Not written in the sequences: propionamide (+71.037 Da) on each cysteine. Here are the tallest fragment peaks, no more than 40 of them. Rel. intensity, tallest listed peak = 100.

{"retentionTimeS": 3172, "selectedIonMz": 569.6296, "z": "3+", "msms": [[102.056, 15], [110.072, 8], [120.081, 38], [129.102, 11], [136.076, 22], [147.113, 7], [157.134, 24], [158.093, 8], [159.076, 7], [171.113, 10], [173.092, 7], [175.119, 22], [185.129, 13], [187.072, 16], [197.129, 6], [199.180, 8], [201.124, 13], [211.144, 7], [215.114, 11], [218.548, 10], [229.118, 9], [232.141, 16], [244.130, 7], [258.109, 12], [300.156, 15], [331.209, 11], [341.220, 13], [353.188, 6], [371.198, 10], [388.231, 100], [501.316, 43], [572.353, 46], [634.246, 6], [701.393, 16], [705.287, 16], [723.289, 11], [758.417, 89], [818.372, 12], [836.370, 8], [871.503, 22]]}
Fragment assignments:
y1 +R: 175.119
y2 +G: 232.141
y3 +V: 331.209
y4 +G: 388.231
y5 +L: 501.316
y6 +A: 572.353
y7 +E: 701.393
y8 +G: 758.417
y9 +L: 871.503
b8: 723.289
b9 +L: 836.370
y1-NH3: 158.093
y2-NH3: 215.114
b7-H2O: 634.246
b8-H2O: 705.287
b9-H2O: 818.372
int AL-CO: 157.134
int GE-CO: 159.076
int LG: 171.113
int TA: 173.092
int AL: 185.129
int GE: 187.072
int TAA: 244.130
int GEA: 258.109
int LGE: 300.156
int ALGV: 341.220
E immonium: 102.056
Y immonium: 136.076
Hits:
- GGSDYTAALLGEALGVGR - 99%
Modifications: none; Chemical formula: C73H119N21O26; Theoretical neutral mass: 1705.8635 Da; Mass error: +2.0 ppm; Bonds covered: 10 of 17; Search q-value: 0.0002; Neutral mass: 1705.867 Da; Residues the ladder does not order: G1-A8

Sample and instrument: The protein sample was treated with trypsin for digestion. Instrument for these spectra: Q Exactive.